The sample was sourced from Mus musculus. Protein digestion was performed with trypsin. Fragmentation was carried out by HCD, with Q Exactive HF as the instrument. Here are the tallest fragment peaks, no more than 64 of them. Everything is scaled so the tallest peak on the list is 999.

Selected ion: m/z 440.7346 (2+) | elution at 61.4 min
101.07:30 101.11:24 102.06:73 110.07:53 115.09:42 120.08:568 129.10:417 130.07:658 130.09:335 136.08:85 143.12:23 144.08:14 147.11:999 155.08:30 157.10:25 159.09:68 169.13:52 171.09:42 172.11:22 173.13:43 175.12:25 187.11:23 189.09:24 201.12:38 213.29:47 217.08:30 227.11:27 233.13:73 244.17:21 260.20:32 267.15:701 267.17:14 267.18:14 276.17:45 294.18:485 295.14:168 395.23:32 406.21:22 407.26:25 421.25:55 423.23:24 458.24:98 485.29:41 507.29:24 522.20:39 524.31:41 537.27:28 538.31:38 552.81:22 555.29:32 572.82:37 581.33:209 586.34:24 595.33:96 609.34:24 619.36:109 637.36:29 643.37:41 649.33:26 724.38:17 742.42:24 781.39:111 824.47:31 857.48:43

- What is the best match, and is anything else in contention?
  VGDCVFIK - 98%

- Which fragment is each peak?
  147.11 = y1, 260.20 = y2, 407.26 = y3, 609.34 = y5, 724.38 = y6, 781.39 = y7, 157.10 = b2, 130.09 = y1-NH3, 129.10 = a2, 101.11 = imm K, 120.08 = imm F

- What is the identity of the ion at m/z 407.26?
  Assignment for m/z 407.26: y3, i.e. the last 3 residues (FIK), charge 1+.

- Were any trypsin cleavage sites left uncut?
  No site was missed.